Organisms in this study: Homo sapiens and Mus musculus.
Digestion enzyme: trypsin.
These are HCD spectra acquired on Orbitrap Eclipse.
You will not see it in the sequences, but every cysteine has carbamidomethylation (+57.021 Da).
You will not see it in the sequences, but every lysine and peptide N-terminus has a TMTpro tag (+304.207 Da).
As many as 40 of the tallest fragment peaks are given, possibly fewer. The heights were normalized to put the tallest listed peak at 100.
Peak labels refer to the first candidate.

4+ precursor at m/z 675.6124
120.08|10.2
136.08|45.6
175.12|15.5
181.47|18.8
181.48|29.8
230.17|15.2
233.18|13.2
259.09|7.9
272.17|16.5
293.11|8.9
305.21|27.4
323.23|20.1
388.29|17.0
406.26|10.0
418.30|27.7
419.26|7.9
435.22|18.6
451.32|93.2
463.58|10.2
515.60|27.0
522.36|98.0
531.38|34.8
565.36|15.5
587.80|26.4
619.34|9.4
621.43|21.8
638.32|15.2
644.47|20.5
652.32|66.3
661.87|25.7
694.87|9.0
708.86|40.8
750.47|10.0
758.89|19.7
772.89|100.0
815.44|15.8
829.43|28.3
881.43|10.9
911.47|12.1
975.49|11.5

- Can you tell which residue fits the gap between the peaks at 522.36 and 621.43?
  Delta = 99.07; match: valine (V) (residue mass 99.07).

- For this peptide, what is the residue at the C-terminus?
  Residue: lysine (K).

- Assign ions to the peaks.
  772.89  b10++
522.36  y2+
451.32  y1+
652.32  b8++
136.08  immonium Y
708.86  b9++
829.43  b11++
305.21  intact tag
515.60  b10+++
587.80  b7++
621.43  y3+
435.22  b8+++
975.49  b13++
881.43  b5+
120.08  immonium F
750.47  y4+
619.34  b3+
293.11  internal-YE
419.26  b1+
259.09  internal-EE

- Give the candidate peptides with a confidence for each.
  {"NAEFDRHEIQIYEEVAK": 0.99}

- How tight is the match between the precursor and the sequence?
  The deviation from the calculated m/z of 675.6126 is -0.3 ppm.

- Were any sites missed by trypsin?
  missed=1; after R6.